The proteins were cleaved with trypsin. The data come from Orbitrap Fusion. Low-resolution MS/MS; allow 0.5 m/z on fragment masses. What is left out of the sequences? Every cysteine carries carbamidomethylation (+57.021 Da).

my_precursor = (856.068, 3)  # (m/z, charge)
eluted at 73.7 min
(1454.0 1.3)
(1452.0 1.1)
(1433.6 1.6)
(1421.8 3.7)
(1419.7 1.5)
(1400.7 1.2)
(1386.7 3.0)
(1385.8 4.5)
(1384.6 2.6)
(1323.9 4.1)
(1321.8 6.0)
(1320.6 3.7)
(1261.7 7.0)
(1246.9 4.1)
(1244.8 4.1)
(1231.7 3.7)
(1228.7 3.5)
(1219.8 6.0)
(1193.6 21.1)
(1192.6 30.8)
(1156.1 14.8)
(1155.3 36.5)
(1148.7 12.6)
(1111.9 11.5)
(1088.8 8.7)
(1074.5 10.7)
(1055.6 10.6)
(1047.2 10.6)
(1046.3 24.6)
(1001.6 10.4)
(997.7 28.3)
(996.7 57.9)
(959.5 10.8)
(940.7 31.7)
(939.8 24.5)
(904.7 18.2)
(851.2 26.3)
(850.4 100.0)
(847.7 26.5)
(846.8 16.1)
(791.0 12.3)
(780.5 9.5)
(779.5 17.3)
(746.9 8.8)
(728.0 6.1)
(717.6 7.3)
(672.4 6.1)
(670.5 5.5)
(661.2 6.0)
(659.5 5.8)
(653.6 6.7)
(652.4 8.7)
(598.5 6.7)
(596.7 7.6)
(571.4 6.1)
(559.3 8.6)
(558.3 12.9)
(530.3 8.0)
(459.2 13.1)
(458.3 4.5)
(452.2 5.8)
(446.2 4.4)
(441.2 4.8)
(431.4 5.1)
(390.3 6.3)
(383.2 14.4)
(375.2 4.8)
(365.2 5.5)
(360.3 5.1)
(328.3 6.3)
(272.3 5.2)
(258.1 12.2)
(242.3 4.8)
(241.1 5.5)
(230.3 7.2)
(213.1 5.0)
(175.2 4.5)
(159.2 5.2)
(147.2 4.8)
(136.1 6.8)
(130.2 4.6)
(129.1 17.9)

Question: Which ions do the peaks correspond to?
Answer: 175.2 = y1+, 272.3 = y2+, 652.4 = y5+, 1192.6 = y10+, 596.7 = y10++, 1320.6 = y11+, 1433.6 = y12+, 717.6 = y12++, 846.8 = y14++, 904.7 = y15++, 939.8 = y16++, 996.7 = y17++, 1046.3 = y18++, 1111.9 = y19++, 1155.3 = y20++, 1219.8 = y21++, 258.1 = b2+, 241.1 = b2-NH3+, 458.3 = b4-H2O+, 459.2 = b4-NH3+, 558.3 = b5-NH3+, 850.4 = p-H2O+++, 136.1 = imm. Y, 159.2 = imm. W, 1193.6 = y10+ isotope

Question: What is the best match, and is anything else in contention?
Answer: QESMVLADMQLKPGEAWGYCPR
Confidence in the match: 0.99

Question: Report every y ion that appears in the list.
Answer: y1, y2, y5, y10, y11, y12, y14, y15, y16, y17, y18, y19, y20 and y21.

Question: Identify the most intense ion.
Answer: m/z 850.4 represents p-H2O+++, namely the whole peptide after loss of water.

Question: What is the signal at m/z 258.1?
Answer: m/z 258.1, ion b2+, the first 2 residues (QE), charge 1+.